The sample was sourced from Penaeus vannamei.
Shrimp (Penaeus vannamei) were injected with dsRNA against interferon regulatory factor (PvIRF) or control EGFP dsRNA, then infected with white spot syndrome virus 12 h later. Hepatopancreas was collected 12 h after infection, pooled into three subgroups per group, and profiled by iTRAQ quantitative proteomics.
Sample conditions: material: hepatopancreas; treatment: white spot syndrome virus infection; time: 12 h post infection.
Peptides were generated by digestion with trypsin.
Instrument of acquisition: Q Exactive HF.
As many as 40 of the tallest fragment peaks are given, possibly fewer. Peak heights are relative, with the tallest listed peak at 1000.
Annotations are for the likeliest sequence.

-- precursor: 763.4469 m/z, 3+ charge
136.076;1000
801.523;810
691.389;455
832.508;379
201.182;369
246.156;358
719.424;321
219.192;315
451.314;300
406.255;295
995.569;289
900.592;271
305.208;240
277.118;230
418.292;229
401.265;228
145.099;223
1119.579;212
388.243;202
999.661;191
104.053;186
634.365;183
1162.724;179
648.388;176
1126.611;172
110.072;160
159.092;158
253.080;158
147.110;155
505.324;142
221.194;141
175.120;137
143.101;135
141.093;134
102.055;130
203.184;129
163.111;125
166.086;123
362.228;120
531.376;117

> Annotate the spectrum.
[(175.12, "y1 +R"), (801.52, "y4 +PK[iTRAQ8plex]P"), (401.27, "y4^2"), (900.59, "y5 +V"), (999.66, "y6 +V"), (1162.72, "y7 +Y"), (406.26, "b1 +[iTRAQ8plex]-T"), (648.39, "b3 +LE"), (719.42, "b4 +A"), (832.51, "b5 +L"), (995.57, "b6 +Y"), (1126.61, "b7 +M"), (102.06, "imm. E"), (104.05, "imm. M"), (136.08, "imm. Y")]

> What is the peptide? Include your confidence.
{"[iTRAQ8plex]-TLEALYMYVVPK[iTRAQ8plex]PR": "99%"}

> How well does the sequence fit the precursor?
The m/z should be 763.4481 in theory, so the error is -1.5 ppm.